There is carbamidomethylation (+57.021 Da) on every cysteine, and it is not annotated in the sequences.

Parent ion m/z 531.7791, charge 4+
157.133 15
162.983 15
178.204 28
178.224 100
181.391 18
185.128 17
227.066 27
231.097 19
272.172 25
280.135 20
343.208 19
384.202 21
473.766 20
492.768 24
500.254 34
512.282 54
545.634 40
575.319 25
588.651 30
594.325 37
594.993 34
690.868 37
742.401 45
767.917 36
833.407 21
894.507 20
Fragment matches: 272.172 y2 | 500.254 y4 | 742.401 y5 | 492.768 y6^2+ | 767.917 y11^2+ | 512.282 y11^3+ | 594.325 y13^3+ | 690.868 y10-NH3^2+ | 227.066 b2-H2O | 157.133 internal-AI-CO | 185.128 internal-AI | 384.202 internal-FVH
Candidate: EDVFVHQTAIK[+114.0429]K[+114.0429]NNPR
ID confidence: tentative
Measured neutral mass: 2123.087 Da

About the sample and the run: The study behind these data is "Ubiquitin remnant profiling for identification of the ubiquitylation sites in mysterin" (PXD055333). Origin (species): Homo sapiens. The sample: strain: HEK293T; material: cells; genotype: mysterin wild type overexpression; extract: K-ε-GG ubiquitin remnant peptide enrichment. Digestion was done with trypsin. The peptide ions were fragmented by HCD; the mass spectrometer was Orbitrap Fusion Lumos.